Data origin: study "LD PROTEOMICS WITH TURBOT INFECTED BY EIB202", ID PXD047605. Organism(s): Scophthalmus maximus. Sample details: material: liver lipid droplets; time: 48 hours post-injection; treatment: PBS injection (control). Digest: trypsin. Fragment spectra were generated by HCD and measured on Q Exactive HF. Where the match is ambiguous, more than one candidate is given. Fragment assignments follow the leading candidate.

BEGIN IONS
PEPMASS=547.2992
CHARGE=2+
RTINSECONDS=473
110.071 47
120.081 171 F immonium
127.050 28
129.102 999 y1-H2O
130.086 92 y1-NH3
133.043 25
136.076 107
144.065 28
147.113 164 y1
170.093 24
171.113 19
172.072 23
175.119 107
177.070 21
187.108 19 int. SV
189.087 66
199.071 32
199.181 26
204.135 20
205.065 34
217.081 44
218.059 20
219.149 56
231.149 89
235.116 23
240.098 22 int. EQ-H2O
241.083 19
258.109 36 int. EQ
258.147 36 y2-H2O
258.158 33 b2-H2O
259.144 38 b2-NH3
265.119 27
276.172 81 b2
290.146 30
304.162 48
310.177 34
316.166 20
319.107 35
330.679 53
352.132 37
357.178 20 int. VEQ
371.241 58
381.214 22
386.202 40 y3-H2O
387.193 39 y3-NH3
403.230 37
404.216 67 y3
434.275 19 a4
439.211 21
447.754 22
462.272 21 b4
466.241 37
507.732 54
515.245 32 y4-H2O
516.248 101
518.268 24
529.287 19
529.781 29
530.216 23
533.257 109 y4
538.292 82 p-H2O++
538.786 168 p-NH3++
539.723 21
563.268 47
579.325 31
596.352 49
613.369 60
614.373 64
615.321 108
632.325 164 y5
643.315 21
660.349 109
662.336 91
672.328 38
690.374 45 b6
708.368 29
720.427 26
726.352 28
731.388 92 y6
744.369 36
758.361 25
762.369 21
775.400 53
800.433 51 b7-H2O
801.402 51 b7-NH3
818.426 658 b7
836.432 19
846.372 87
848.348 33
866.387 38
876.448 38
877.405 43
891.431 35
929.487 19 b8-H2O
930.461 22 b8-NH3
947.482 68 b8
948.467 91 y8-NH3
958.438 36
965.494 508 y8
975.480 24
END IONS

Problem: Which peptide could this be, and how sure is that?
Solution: {"KFSVVEQEK": "almost certain, 99%"}
Probable co-eluting peptide: M(+15.99)GFEPHAYK (2+), giving b2 205.065, y2 310.177, b3 352.132, y3 381.214, y5 615.321, y6 744.369, y7 891.431